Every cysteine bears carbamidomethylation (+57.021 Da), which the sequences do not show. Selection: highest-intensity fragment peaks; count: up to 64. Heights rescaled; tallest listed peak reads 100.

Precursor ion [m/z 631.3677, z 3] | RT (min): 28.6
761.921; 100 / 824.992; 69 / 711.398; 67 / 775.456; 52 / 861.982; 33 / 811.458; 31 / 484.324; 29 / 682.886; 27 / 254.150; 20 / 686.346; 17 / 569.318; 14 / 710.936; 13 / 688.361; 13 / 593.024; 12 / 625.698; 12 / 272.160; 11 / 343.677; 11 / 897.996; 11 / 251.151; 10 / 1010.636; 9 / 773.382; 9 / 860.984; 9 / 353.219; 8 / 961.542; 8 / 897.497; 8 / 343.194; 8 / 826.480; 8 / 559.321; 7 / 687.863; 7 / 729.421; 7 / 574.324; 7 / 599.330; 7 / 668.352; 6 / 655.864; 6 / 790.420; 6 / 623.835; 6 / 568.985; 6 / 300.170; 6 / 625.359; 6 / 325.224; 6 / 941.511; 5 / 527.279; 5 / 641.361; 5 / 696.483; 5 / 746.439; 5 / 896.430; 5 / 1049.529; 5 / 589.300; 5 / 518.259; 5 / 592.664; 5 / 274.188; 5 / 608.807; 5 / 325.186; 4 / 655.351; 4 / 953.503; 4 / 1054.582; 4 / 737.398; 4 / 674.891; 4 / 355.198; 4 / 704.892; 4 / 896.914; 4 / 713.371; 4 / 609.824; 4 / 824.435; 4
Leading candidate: DKVELRPGSVDLVPVLR, probability 90%
PTMs: none | Molecular formula: C84H146N24O25 | Calculated monoisotopic mass: 1891.0891 Da | Backbone bonds with an ion: 7 of 16 | Species: Myxococcus xanthus | Residues the ladder does not order: L5-D11, P14-R17
Matched peaks: 325.19: b(3)-H2O | 343.19: b(3) | 484.32: y(4) | 593.02: y(16)+++ | 625.36: precursor-H2O+++ | 625.70: precursor-NH3+++ | 655.35: b(12)++ | 696.48: y(6) | 704.89: b(13)++ | 710.94: y(13)++ | 775.46: y(14)++ | 824.99: y(15)++

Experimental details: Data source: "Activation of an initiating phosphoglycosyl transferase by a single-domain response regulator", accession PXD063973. The material is from Myxococcus xanthus DK 1622. Sample conditions: strain: DK1622 background; material: cells. The sample was digested using trypsin. Instrument: Orbitrap Exploris 480, HCD.